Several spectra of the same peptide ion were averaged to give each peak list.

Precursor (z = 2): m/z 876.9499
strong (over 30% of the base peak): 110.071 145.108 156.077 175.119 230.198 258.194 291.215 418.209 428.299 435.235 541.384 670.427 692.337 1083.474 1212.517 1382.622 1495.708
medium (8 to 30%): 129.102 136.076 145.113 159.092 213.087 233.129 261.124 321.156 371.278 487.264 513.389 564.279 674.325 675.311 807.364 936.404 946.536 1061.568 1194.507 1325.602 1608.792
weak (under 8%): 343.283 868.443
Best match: [+144.1021]-LIGIEFEDQEPYR
P(correct): 0.99
Theoretical neutral mass: 1751.8852 Da
Explained intensity: 82%
Order not fixed by the main ion series: P11-Y12
Assigned peaks: {"imm(Y)": 136.076, "intact tag": 145.108, "y1": 175.119, "a1": 230.198, "int. PY-CO": 233.129, "b1": 258.194, "int. PY": 261.124, "y2-NH3": 321.156, "a2": 343.283, "b2": 371.278, "y3-NH3": 418.209, "b3": 428.299, "y3": 435.235, "a4": 513.389, "b4": 541.384, "y4": 564.279, "b5": 670.427, "y5-H2O": 674.325, "y5-NH3": 675.311, "y5": 692.337, "y6": 807.364, "parent-NH3 2+": 868.443, "y7": 936.404, "b7": 946.536, "b8": 1061.568, "y8": 1083.474, "y9-H2O": 1194.507, "y9": 1212.517, "y10": 1325.602, "y11": 1382.622, "y12": 1495.708}

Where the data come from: organism=Plasmodium falciparum. The peptide ions were fragmented by HCD.